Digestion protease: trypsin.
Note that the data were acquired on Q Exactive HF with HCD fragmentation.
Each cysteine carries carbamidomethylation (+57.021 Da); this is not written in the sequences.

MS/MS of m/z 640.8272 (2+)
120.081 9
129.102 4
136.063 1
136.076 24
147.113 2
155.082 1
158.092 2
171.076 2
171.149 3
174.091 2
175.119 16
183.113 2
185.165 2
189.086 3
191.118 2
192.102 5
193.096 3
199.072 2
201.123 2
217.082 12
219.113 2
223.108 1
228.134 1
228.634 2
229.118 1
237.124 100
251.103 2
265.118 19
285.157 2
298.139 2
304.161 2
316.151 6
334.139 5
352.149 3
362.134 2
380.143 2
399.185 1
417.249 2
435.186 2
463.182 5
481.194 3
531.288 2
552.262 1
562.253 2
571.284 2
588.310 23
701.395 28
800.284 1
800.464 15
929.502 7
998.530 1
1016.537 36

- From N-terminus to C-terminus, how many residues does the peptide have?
  11 residues long.

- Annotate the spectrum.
  y1 (175.119), y2 (304.161), y3 (417.249), y4 (531.288), y5 (588.310), y6 (701.395), y7 (800.464), y8 (929.502), y9 (1016.537), b2 (265.118), b3 (352.149), b4 (481.194), y1-NH3 (158.092), y5-NH3 (571.284), y9-H2O (998.530), b3-H2O (334.139), b4-H2O (463.182), b5-H2O (562.253), a2 (237.124), int(SE-CO) (189.086), int(SE-H2O) (199.072), int(EV-CO) (201.123), int(SE) (217.082), int(YS-CO) (223.108), int(NI) (228.134), int(EV) (229.118), int(YS) (251.103), int(IGN) (285.157), int(SEV-H2O) (298.139), int(SEV) (316.151), int(YSE-H2O) (362.134), int(YSE) (380.143), immonium Y (136.076)

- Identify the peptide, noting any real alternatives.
  TYSEVIGNIER (prob. 0.99)

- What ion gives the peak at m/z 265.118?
  m/z 265.118 is assigned as b2, that is, the first 2 residues (TY), charge 1+.

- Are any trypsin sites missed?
  None present.

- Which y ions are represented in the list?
  y1, y2, y3, y4, y5, y6, y7, y8 and y9.